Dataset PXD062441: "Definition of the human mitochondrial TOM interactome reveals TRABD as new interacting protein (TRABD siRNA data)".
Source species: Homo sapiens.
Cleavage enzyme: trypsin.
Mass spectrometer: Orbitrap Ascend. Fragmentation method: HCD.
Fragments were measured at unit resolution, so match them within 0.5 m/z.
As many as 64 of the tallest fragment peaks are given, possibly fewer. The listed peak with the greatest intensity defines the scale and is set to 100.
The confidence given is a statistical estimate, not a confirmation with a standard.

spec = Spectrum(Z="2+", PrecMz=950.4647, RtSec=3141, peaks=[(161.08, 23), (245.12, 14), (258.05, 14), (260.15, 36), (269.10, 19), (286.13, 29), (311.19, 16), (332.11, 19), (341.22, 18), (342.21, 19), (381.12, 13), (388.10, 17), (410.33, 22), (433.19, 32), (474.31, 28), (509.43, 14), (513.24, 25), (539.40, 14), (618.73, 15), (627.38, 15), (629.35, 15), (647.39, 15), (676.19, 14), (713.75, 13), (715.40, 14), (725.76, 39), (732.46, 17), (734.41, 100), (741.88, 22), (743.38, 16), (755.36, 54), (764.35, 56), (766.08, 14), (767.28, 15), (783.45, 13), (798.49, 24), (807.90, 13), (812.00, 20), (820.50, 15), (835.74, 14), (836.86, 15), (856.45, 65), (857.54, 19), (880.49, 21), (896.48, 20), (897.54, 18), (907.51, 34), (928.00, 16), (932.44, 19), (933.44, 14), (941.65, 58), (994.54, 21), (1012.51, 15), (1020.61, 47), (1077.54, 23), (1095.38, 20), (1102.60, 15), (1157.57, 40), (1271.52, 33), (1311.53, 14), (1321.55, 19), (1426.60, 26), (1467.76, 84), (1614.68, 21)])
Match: [Carbamidomethyl]-MPFPVNHGASSEDTLLK - low; alternatively M[Carbamidomethyl]PFPVNHGASSEDTLLK - very low
Same sequence; the site is what is uncertain.
Protein match: Ubiquitin carboxyl-terminal hydrolase isozyme L1 (UCHL1, P09936) | Location: 179-195 | Organism: Homo sapiens | Precursor neutral mass: 1898.915 Da
Peak identities (best match): 161.08 (a1) | 258.05 (a2) | 260.15 (y2) | 269.10 (b2-NH3) | 286.13 (b2) | 433.19 (b3) | 474.31 (y4) | 513.24 (b4-NH3) | 629.35 (b5) | 715.40 (a6) | 734.41 (y14²⁺) | 743.38 (b6) | 764.35 (b14²⁺) | 807.90 (y15²⁺) | 856.45 (y16²⁺) | 880.49 (b7) | 941.65 (prec-H2O²⁺) | 1020.61 (y10) | 1077.54 (b10-H2O) | 1095.38 (b10) | 1157.57 (y11) | 1271.52 (y12) | 1311.53 (b12) | 1426.60 (b13) | 1467.76 (y14) | 1614.68 (y15)